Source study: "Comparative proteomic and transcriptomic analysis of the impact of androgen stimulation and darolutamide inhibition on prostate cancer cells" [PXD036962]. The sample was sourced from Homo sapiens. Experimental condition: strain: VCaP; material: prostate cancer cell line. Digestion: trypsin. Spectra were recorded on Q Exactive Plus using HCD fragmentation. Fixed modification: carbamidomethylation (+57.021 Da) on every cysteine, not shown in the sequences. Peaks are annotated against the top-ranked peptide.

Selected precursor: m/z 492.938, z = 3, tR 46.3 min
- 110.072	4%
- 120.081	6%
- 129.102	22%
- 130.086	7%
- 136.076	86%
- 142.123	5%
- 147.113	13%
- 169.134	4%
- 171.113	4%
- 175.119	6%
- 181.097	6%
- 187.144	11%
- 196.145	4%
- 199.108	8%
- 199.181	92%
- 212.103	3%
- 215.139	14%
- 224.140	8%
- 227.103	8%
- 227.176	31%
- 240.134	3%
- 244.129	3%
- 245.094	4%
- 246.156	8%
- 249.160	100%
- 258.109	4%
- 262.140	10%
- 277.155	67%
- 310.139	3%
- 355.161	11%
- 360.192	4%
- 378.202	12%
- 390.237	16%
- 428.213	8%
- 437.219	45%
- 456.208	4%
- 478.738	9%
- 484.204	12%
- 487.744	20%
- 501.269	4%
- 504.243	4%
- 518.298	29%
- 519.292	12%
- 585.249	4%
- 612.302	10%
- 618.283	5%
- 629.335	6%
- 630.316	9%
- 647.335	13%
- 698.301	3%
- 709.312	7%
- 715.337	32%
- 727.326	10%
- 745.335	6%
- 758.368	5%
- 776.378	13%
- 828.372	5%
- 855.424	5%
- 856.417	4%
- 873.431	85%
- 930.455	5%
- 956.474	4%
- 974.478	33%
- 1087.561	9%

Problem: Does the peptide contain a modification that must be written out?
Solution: No, there is none to report.

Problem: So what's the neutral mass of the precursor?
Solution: Evaluating 3 × (m/z − 1.00728) gives 1475.792 Da.

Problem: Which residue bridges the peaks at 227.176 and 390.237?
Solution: Difference 163.061, in line with tyrosine (Y) (residue mass 163.063).

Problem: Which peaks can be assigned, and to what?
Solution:
147.113  y1
262.140  y2
647.335  y5
776.378  y6
873.431  y7
437.219  y7^2
974.478  y8
487.744  y8^2
227.176  b2
390.237  b3
1087.561  b9
129.102  y1-18
130.086  y1-17
244.129  y2-18
501.269  y4-18
758.368  y6-18
855.424  y7-18
428.213  y7-18^2
956.474  y8-18
478.738  y8-18^2
199.181  a2
171.113  int TP-28
181.097  int TP-18
187.144  int LT-28
199.108  int TP
215.139  int LT
227.103  int PE
249.160  int LY-28
258.109  int EQ
277.155  int LY
355.161  int PEQ
360.192  int YLT-18
378.202  int YLT
456.208  int TPEQ
484.204  int PEQE
612.302  int PEQEK
727.326  int PEQEKD
136.076  immonium Y

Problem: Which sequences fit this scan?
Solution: ILYLTPEQEKDK
Confidence: 99%